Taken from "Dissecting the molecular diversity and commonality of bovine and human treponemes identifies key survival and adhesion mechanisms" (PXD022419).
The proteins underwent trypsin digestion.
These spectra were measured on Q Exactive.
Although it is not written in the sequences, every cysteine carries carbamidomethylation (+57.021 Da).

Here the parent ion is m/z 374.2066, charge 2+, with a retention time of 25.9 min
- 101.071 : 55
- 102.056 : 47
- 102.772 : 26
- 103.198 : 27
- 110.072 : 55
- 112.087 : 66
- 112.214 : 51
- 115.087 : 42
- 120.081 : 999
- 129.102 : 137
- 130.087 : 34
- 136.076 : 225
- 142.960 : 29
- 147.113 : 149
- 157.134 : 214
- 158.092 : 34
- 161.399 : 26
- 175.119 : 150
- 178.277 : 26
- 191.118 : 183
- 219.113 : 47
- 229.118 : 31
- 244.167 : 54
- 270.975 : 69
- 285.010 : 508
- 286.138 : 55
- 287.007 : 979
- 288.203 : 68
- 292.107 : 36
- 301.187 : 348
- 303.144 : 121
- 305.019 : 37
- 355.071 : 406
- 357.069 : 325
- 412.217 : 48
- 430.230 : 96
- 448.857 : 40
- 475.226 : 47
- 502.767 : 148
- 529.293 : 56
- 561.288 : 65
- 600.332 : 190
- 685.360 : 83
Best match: FADLGPK (confidence 98%)
Mods: none
Elemental formula: C35H54N8O10
Calculated monoisotopic mass: 746.3963 Da
Mass error: +3.1 ppm
Observed mass: 746.399 Da
Residues the ladder does not order: D3-L4
Peak annotations:
- 101.071 : 55 [unassigned]
- 102.056 : 47 [unassigned]
- 102.772 : 26 [unassigned]
- 103.198 : 27 [unassigned]
- 110.072 : 55 [unassigned]
- 112.087 : 66 [unassigned]
- 112.214 : 51 [unassigned]
- 115.087 : 42 [unassigned]
- 120.081 : 999 [immonium F]
- 129.102 : 137 [y1-H2O]
- 130.087 : 34 [y1-NH3]
- 136.076 : 225 [unassigned]
- 142.960 : 29 [unassigned]
- 147.113 : 149 [y1]
- 157.134 : 214 [unassigned]
- 158.092 : 34 [unassigned]
- 161.399 : 26 [unassigned]
- 175.119 : 150 [unassigned]
- 178.277 : 26 [unassigned]
- 191.118 : 183 [a2]
- 219.113 : 47 [b2]
- 229.118 : 31 [unassigned]
- 244.167 : 54 [y2]
- 270.975 : 69 [unassigned]
- 285.010 : 508 [unassigned]
- 286.138 : 55 [DLG internal]
- 287.007 : 979 [unassigned]
- 288.203 : 68 [unassigned]
- 292.107 : 36 [unassigned]
- 301.187 : 348 [y3]
- 303.144 : 121 [unassigned]
- 305.019 : 37 [unassigned]
- 355.071 : 406 [unassigned]
- 357.069 : 325 [unassigned]
- 412.217 : 48 [unassigned]
- 430.230 : 96 [unassigned]
- 448.857 : 40 [unassigned]
- 475.226 : 47 [unassigned]
- 502.767 : 148 [unassigned]
- 529.293 : 56 [y5]
- 561.288 : 65 [unassigned]
- 600.332 : 190 [y6]
- 685.360 : 83 [unassigned]